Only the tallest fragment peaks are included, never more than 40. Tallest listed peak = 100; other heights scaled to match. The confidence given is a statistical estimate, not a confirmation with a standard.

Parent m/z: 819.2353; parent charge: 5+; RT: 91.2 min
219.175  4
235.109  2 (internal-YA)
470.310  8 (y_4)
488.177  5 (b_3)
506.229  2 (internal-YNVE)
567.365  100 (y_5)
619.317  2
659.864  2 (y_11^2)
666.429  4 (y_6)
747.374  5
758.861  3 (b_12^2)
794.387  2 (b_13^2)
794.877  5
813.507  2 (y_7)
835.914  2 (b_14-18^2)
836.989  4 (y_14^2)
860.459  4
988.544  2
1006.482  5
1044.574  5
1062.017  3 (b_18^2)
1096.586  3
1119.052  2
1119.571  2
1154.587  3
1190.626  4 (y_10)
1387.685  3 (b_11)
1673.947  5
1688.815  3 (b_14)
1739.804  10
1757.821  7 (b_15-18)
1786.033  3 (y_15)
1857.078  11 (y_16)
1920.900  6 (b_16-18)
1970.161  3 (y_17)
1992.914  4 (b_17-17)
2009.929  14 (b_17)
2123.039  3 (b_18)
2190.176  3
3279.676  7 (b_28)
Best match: (+57.02)-WEDPGKQLYNVEATSYALLALLQLKDFDFVPPVVR (toss-up)
Precursor neutral mass: 4091.140 Da

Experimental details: The biological source of the sample is Homo sapiens. Recorded for this sample: material: laser-microdissected glomeruli (FFPE kidney biopsy); clinical group: C3 glomerulonephritis. Protein cleavage by trypsin.